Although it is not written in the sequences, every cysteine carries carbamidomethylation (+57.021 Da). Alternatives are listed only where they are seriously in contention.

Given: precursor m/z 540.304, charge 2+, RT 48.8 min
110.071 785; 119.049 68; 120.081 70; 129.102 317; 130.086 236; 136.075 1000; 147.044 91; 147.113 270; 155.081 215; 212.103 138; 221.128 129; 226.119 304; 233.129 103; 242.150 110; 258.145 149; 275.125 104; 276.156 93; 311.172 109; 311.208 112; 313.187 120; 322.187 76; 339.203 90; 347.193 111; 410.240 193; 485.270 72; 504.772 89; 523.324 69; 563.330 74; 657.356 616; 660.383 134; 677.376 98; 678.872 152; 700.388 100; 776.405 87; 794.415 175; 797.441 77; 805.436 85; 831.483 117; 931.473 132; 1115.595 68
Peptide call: TFNAFVKPR, probability 60%; or LADKTFKEK, probability 5%; or something unlisted, probability 35%
The evidence is split between these peptides.
Observed mass: 1078.593 Da
Peaks accounted for (first sequence): {"120.08": "Imm-F", "221.13": "a2", "831.48": "y7"}

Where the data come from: Proteins were subjected to digestion with trypsin. The measurements used Orbitrap Exploris 480 as the mass spectrometer and HCD for fragmentation.